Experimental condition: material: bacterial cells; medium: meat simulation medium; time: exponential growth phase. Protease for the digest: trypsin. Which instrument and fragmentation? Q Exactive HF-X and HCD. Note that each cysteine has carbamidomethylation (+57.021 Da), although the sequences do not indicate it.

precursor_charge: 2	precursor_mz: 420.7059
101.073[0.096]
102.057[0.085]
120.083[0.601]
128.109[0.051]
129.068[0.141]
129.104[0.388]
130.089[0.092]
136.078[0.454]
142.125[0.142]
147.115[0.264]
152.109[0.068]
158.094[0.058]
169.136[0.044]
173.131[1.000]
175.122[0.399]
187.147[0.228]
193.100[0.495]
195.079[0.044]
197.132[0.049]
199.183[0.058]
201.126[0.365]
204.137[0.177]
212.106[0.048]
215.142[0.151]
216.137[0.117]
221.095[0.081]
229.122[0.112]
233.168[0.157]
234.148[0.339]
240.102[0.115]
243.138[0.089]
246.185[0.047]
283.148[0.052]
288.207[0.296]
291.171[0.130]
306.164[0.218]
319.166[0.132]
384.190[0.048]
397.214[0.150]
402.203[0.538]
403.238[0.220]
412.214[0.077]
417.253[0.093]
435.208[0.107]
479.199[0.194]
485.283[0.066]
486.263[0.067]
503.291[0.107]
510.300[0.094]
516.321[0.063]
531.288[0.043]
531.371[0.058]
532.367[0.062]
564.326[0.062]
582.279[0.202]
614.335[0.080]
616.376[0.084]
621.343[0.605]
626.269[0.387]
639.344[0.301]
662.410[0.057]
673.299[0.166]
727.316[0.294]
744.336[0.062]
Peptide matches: {"LTFCDGK": 0.99}
Mods: only the fixed ones
Elemental formula: C36H57N9O12S
Precursor error: +14.9 ppm
Explained intensity: 26%
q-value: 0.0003
Observed mass: 839.397 Da
Order taken from the database: none
Annotated peaks:
101.073[0.096] ?
102.057[0.085] ?
120.083[0.601] imm F
128.109[0.051] ?
129.068[0.141] ?
129.104[0.388] y1-H2O
130.089[0.092] y1-NH3
136.078[0.454] ?
142.125[0.142] ?
147.115[0.264] y1
152.109[0.068] ?
158.094[0.058] ?
169.136[0.044] ?
173.131[1.000] ?
175.122[0.399] ?
187.147[0.228] a2
193.100[0.495] ?
195.079[0.044] ?
197.132[0.049] b2-H2O
199.183[0.058] ?
201.126[0.365] ?
204.137[0.177] y2
212.106[0.048] ?
215.142[0.151] b2
216.137[0.117] ?
221.095[0.081] ?
229.122[0.112] ?
233.168[0.157] ?
234.148[0.339] ?
240.102[0.115] y4^2
243.138[0.089] ?
246.185[0.047] ?
283.148[0.052] ?
288.207[0.296] ?
291.171[0.130] ?
306.164[0.218] ?
319.166[0.132] y3
384.190[0.048] ?
397.214[0.150] ?
402.203[0.538] ?
403.238[0.220] ?
412.214[0.077] ?
417.253[0.093] ?
435.208[0.107] ?
479.199[0.194] y4
485.283[0.066] ?
486.263[0.067] ?
503.291[0.107] ?
510.300[0.094] ?
516.321[0.063] ?
531.288[0.043] ?
531.371[0.058] ?
532.367[0.062] ?
564.326[0.062] ?
582.279[0.202] ?
614.335[0.080] ?
616.376[0.084] ?
621.343[0.605] ?
626.269[0.387] y5
639.344[0.301] ?
662.410[0.057] ?
673.299[0.166] ?
727.316[0.294] y6
744.336[0.062] ?
Likely also present: NRTEGDALDLR (3+), giving 175.122 = y1 | 288.207 = y2 | 403.238 = y3 | 516.321 = y4 | 673.299 = b6 | 744.336 = b7